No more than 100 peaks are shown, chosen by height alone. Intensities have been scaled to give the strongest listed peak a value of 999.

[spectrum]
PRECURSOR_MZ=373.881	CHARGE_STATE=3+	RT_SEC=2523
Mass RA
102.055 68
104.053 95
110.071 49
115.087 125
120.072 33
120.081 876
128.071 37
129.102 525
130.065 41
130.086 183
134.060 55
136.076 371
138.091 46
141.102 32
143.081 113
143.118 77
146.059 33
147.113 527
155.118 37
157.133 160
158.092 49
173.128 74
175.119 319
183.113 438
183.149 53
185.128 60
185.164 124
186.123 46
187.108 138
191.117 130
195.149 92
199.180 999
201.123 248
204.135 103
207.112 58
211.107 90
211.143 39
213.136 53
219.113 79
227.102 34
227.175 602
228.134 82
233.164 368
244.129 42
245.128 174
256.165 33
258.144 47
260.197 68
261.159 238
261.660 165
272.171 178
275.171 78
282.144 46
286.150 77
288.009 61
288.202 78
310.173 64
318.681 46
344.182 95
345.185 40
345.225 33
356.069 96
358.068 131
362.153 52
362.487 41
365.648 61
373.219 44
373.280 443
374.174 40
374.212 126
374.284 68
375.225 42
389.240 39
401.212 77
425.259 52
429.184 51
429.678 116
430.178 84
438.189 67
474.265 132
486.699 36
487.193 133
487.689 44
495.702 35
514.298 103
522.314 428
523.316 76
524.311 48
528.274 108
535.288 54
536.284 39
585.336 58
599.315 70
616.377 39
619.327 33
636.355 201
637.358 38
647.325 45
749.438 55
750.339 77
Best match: EVAALNPHIR (99%)
Mods: none; Molecular formula: C49H82N16O14; Explained intensity: 16%; Bond coverage: 6 of 9; Taxon: Marchantia polymorpha; Residues whose order the peaks leave open: E1-A4
Interpreted peaks: 102.055 a1, 110.071 immonium H, 158.092 y1-17, 175.119 y1, 201.123 a2, 211.107 b2-18, 213.136 y3(2+), 282.144 b3-18, 288.202 y2, 310.173 y5-17(2+), 318.681 y5(2+), 425.259 y3, 522.314 y4, 523.316 y4 M+1, 619.327 y5-17, 636.355 y5, 637.358 y5 M+1, 749.438 y6

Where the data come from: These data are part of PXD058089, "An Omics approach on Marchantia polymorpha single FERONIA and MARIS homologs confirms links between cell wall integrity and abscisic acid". The analysed material came from Marchantia polymorpha. Sample conditions: run type: fraction series; material: thallus with rhizoids; pooled conditions: Tak-1, Tak-2, Mpfer-1, Mpmri-1; extract: strong cation exchange fractionation; fraction: SCX fraction 8. Proteolytic enzyme: trypsin. Data were collected with HCD fragmentation on Q Exactive Plus.